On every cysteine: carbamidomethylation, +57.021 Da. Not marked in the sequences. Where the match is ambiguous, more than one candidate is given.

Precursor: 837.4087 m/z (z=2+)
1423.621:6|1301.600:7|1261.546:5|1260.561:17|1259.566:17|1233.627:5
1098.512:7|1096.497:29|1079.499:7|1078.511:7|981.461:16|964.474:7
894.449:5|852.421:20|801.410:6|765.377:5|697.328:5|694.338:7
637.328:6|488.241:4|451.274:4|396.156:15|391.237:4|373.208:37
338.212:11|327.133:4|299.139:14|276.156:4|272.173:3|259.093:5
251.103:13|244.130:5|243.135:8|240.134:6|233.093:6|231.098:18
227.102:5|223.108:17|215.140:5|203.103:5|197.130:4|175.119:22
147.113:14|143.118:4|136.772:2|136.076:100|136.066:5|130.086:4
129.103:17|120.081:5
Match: (-17.03)-QILEENYGQKDPEK
Posterior probability: 0.99
Calculated monoisotopic mass: 1672.7944 Da
Precursor mass error: +5.0 ppm
Share of listed intensity explained: 40%
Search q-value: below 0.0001
Source protein: Farnesyl pyrophosphate synthase (Fdps, Q920E5)
Residues: 284-297
Taxon: Mus musculus
Precursor neutral mass: 1672.803 Da
Residues the ladder does not order: Q1-L3, G8-K10
Identified fragments: 147.113 y1 | 276.156 y2 | 373.208 y3 | 488.241 y4 | 801.410 y7 | 964.474 y8 | 1078.511 y9 | 338.212 b3 | 1301.600 b11 | 129.103 y1-H2O | 130.086 y1-NH3 | 197.130 a2 | 136.076 imm. Y

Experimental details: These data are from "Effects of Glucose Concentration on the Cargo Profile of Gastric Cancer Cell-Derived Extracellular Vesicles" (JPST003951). Organism: Mus musculus. Sample details: strain: GAN-KP gastric cancer cells; material: extracellular vesicles from conditioned medium. Cleaved with trypsin. Instrument for these spectra: Q Exactive.